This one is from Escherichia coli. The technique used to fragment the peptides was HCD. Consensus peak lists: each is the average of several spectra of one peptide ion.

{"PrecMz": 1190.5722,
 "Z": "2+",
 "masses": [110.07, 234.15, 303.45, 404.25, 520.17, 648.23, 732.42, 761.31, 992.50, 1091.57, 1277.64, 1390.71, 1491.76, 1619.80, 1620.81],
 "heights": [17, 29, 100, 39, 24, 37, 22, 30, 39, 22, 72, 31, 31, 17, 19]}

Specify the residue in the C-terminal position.
Lysine, i.e. K.

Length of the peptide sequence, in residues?
21 amino acid residues.

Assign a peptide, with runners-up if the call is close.
  M[Oxidation]EDQQLQTLGEVMENTLGISK - high, 99%

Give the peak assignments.
234.15  y_2+
404.25  y_4+
520.17  b_4+
648.23  b_5+
732.42  y_7+
761.31  b_6+
992.50  y_9+
1091.57  y_10+
1277.64  y_12+
1390.71  y_13+
1491.76  y_14+
1619.80  y_15+
1620.81  y_15+ M+1

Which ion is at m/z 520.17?
Ion: b_4+. m/z: 520.17. Corresponds to the first 4 residues (MEDQ), charge 1+.

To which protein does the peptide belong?
Hydroxamate siderophore receptor FhuE (fhuE, P16869), residues 90 to 110.

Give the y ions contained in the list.
y2, y4, y7, y9, y10, y12, y13, y14 and y15.